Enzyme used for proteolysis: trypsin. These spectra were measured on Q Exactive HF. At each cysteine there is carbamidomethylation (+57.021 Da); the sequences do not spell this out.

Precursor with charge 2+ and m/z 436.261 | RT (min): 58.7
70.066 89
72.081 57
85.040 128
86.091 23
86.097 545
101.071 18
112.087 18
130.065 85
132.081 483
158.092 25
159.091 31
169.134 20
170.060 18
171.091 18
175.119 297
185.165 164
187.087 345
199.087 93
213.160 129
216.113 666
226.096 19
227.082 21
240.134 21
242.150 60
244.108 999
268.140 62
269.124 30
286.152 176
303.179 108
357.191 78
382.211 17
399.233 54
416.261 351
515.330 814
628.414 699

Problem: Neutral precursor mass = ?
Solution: Neutral mass = 2 × (m/z − 1.00728) = 870.507 Da.

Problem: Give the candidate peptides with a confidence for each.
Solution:
* GWIVIQR [high, 95%]

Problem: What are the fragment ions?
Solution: b2 244.108, y4 515.330, y5 628.414, a2 216.113, imm. L/I 86.097, y3 416.261, y1 175.119, y2-NH3 286.152, internal-IV-CO 185.165, internal-IV 213.160, y2 303.179, b3 357.191, internal-IQ 242.150, imm. V 72.081, y3-NH3 399.233, imm. W 159.091, y1-NH3 158.092, b2-H2O 226.096, imm. Q 101.071, imm. R-NH3 112.087

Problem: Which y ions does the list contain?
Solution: y1, y2, y3, y4 and y5.

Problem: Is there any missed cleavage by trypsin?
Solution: No, none.

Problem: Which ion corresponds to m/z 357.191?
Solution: It is b3 at m/z 357.191: the first 3 residues (GWI), charge 1+.